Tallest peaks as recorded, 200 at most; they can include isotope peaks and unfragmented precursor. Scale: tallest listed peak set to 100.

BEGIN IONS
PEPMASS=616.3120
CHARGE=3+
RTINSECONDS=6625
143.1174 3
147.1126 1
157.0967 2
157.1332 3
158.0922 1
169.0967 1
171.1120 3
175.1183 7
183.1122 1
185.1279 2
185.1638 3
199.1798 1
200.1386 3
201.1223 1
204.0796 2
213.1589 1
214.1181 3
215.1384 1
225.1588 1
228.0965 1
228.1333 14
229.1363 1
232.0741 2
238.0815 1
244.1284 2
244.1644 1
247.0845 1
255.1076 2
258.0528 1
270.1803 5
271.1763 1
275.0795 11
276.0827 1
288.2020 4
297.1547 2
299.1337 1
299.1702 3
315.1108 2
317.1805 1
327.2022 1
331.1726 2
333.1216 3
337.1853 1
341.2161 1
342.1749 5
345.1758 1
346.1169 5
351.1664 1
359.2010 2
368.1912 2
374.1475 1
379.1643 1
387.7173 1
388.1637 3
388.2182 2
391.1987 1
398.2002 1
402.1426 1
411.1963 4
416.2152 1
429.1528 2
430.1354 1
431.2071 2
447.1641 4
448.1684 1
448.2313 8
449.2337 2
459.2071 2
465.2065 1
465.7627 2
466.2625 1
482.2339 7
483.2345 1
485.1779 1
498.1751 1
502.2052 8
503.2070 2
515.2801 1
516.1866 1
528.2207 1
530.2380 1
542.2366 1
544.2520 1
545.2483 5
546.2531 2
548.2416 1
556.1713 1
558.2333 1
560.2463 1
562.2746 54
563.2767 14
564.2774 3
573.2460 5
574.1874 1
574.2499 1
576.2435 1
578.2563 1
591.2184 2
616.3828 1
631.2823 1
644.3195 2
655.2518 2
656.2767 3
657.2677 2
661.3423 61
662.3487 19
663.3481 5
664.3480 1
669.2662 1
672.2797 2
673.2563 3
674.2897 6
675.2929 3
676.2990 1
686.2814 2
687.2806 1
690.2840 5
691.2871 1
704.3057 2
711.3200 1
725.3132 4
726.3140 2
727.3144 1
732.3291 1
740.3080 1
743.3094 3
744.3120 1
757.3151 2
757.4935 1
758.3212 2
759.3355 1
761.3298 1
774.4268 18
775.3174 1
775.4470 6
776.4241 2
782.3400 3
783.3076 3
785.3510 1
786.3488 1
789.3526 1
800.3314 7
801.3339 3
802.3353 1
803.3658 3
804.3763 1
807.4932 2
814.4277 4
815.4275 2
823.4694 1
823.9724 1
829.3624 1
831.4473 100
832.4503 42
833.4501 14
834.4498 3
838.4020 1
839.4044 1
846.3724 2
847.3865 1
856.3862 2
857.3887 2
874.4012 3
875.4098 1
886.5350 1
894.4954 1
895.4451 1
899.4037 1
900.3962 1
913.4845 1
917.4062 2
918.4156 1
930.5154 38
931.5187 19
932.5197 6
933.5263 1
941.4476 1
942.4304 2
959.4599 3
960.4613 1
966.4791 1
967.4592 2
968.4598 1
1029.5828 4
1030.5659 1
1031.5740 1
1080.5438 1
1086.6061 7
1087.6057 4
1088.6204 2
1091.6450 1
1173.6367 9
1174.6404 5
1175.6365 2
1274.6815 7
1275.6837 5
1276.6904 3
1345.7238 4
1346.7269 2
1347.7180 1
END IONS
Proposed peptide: [Carbamyl]-AINC[Carbamidomethyl]ATSGVVGLVNC[Carbamidomethyl]LR
Reliability: 99%
Mods: carbamylation on the N-terminus, carbamidomethylation on C4 and carbamidomethylation on C15 | Molecular formula: C75H131N25O25S2 | Error: -2.6 ppm | Cleavages seen: 15 of 16 | From protein: Fatty acid synthase (FASN, P49327) | Position in protein: 1445-1461 | Precursor neutral mass: 1845.914 Da
Annotated peaks: 143.1174 is int GL-CO, 157.0967 is int GV, 158.0922 is y1-NH3, 171.1120 is int GL, 175.1183 is y1, 185.1638 is int LV-CO, 200.1386 is a2, 204.0796 is int C[Carbamidomethyl]A-CO, 213.1589 is int LV, 214.1181 is int VN, 228.1333 is b2, 229.1363 is b2+i, 232.0741 is int C[Carbamidomethyl]A, 244.1284 is int SGV, 247.0845 is int NC[Carbamidomethyl]-CO, 270.1803 is int VGL, 271.1763 is y2-NH3, 275.0795 is int NC[Carbamidomethyl], 276.0827 is int NC[Carbamidomethyl]+i, 288.2020 is y2, 315.1108 is int C[Carbamidomethyl]AT-H2O, 327.2022 is int LVN, 331.1726 is y5^2, 333.1216 is int C[Carbamidomethyl]AT, 342.1749 is b3, 345.1758 is int TSGV, 346.1169 is int NC[Carbamidomethyl]A, 374.1475 is int VNC[Carbamidomethyl], 387.7173 is y6^2, 388.1637 is int INC[Carbamidomethyl], 431.2071 is y3-NH3, 447.1641 is int NC[Carbamidomethyl]AT, 448.1684 is int NC[Carbamidomethyl]AT+i, 448.2313 is y3, 449.2337 is y3+i, 465.7627 is y8^2, 466.2625 is y8^2+i, 485.1779 is b4-NH3, 502.2052 is b4, 503.2070 is b4+i, 545.2483 is y4-NH3, 546.2531 is y4-NH3+i, 562.2746 is y4, 563.2767 is y4+i, 564.2774 is y4+2i, 573.2460 is b5, 574.2499 is b5+i, 644.3195 is y5-NH3, 656.2767 is b6-H2O, 657.2677 is b6-NH3, 661.3423 is y5, 662.3487 is y5+i, 663.3481 is y5+2i, 664.3480 is y5+3i, 674.2897 is b6, 675.2929 is b6+i, 676.2990 is b6+2i, 743.3094 is b7-H2O, 744.3120 is b7-H2O+i, 774.4268 is y6, 800.3314 is b8-H2O, 801.3339 is b8-H2O+i, 802.3353 is b8-H2O+2i, 814.4277 is y7-NH3, 815.4275 is y7-NH3+i, 831.4473 is y7, 832.4503 is y7+i, 833.4501 is y7+2i, 834.4498 is y7+3i, 899.4037 is b9-H2O, 913.4845 is y8-NH3, 917.4062 is b9, 918.4156 is b9+i, 930.5154 is y8, 931.5187 is y8+i, 932.5197 is y8+2i, 933.5263 is y8+3i, 1029.5828 is y9, 1086.6061 is y10, 1087.6057 is y10+i, 1173.6367 is y11, 1174.6404 is y11+i, 1175.6365 is y11+2i, 1274.6815 is y12, 1275.6837 is y12+i, 1276.6904 is y12+2i, 1345.7238 is y13, 1346.7269 is y13+i

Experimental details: The sample originates from Homo sapiens. The sample: strain: NB4; material: cells; medium: RPMI-1640; method: label-free nanoLC-MS/MS, Q Exactive, Top10 HCD. Proteolytic enzyme: trypsin. Fragmentation mode: HCD.